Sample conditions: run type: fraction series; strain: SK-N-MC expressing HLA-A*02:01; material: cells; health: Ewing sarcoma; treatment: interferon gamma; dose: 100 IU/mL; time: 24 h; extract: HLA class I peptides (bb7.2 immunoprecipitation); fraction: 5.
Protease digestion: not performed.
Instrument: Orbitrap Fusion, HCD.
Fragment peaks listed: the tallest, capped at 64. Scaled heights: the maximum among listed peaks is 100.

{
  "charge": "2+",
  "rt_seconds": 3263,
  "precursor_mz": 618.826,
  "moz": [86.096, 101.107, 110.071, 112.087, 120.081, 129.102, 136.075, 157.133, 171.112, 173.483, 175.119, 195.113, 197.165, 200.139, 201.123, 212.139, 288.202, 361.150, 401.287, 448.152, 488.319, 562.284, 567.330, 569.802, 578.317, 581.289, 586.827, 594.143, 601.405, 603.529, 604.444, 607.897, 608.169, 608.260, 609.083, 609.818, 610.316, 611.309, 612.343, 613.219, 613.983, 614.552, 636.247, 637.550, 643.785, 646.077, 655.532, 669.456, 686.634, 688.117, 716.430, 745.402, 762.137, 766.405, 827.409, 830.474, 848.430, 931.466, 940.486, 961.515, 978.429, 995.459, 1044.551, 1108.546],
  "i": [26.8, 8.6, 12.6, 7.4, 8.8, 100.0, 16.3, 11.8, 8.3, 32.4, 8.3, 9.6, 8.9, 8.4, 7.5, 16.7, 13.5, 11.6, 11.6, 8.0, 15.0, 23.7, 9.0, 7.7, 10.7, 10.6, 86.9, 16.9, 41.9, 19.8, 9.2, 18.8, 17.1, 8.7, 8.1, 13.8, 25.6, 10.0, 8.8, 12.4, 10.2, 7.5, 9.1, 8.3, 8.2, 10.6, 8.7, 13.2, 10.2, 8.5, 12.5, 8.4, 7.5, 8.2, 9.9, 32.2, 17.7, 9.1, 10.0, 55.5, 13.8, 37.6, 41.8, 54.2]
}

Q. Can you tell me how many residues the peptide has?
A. The peptide has 10 residues.

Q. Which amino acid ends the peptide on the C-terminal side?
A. Leucine or isoleucine [L/I].

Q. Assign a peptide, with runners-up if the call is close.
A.
1) KM[Oxidation]MNDSILRL: good

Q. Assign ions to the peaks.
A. 288.20 y2; 401.29 y3; 601.41 y5; 716.43 y6; 830.47 y7; 961.52 y8; 1108.55 y9; 636.25 b5; 1044.55 y9-CH4SO; 212.14 b2-CH4SO; 101.11 a1; 586.83 precursor-CH4SO^2; 609.82 precursor-H2O^2; 610.32 precursor-NH3^2; 448.15 internal MNDS; 86.10 Imm-L/I; 112.09 Imm-R-NH3

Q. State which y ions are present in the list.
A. y2, y3, y5, y6, y7, y8 and y9.

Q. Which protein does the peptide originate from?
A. Antiviral innate immune response receptor RIG-I (RIGI, O95786), residues 759 to 768.

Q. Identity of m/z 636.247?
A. Peak m/z 636.247 -> b5: the first 5 residues (KMMND), charge 1+.

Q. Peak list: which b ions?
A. b5.